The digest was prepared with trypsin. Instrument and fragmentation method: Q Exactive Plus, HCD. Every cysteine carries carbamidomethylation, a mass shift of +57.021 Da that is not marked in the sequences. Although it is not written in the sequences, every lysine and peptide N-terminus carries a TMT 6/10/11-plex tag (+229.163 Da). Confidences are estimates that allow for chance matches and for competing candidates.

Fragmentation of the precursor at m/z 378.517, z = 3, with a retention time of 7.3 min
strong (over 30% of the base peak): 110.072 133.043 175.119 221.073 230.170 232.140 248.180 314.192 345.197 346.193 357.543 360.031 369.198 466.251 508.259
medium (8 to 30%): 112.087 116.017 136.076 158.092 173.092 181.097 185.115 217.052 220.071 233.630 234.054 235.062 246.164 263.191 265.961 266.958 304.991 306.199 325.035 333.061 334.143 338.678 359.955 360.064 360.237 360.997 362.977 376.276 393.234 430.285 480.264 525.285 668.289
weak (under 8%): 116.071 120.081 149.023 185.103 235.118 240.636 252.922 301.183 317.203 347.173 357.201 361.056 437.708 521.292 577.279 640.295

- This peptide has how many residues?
  7 residues.

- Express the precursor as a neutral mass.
  It is 1132.529 Da, since (m/z − 1.00728) × 3 gives that value.

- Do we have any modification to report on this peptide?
  No reportable modification.

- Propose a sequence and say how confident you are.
  DYCPHGR
ID confidence: firm, 99%

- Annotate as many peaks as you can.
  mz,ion
110.072,immonium H
112.087,immonium R-NH3
133.043,immonium C(cam)
136.076,immonium Y
158.092,y1-NH3
175.119,y1
185.103,y3²⁺
230.170,tag ion
232.140,y2
233.630,y4²⁺
317.203,a1
345.197,b1
369.198,y3
466.251,y4
480.264,a2
508.259,b2
640.295,a3
668.289,b3

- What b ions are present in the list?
  b1, b2 and b3.